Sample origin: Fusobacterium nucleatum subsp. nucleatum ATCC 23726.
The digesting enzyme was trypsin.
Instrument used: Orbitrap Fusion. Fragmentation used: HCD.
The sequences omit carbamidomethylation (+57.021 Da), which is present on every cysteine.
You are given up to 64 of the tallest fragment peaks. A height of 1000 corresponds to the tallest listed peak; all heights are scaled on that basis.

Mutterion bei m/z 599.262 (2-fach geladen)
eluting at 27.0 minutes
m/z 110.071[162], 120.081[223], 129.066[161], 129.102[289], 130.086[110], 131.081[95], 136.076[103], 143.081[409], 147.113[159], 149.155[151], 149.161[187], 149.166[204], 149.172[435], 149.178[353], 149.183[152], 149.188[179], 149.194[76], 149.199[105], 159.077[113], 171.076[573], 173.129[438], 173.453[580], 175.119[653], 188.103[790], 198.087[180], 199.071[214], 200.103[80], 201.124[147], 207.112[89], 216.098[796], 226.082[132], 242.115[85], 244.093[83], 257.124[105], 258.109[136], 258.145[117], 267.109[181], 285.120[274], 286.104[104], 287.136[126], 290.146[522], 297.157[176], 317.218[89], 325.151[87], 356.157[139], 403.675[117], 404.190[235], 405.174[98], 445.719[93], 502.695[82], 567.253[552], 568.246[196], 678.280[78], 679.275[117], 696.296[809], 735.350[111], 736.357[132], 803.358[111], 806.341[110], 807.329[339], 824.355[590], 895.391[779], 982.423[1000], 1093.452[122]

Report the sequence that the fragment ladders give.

The precursor has m/z 599.262 and charge 2+, which gives a neutral mass of 1196.509 Da.

In the y series, reading runs from the C-terminus and begins at water plus a proton (19.018):
y1 175.119: +156.101 = R
y2 290.146: +115.027 = D
y3 404.190: +114.044 = N
y4 567.253: +163.063 = Y
y5 696.296: +129.043 = E
y6 824.355: +128.059 = Q
y7 895.391: +71.036 = A
y8 982.423: +87.032 = S
From the end of the y ladder to the whole peptide (MH+): 215.09 = a gap that may be N + T, or Q + S (this step gives no order)

Partial sequence: {215.09}SAQEYNDR.

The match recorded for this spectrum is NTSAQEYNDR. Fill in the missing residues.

NT weighs 215.091, for the gap of 215.09.
Calculated mass 1196.506 Da; observed 1196.509 Da.

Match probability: 99%
Fragment matches: y1+ = 175.119; y2+ = 290.146; y3+ = 404.190; y4+ = 567.253; y5+ = 696.296; y6+ = 824.355; y7+ = 895.391; y8+ = 982.423; b2+ = 216.098; y5-H2O+ = 678.280; y5-NH3+ = 679.275; y6-H2O+ = 806.341; y6-NH3+ = 807.329; y6-H2O++ = 403.675; b2-H2O+ = 198.087; b2-NH3+ = 199.071; b3-H2O+ = 285.120; b3-NH3+ = 286.104; b4-H2O+ = 356.157; a2+ = 188.103; int(SA-CO) = 131.081; int(SA) = 159.077; int(AQ) = 200.103; int(QE) = 258.109; int(SAQ) = 287.136; Y immonium = 136.076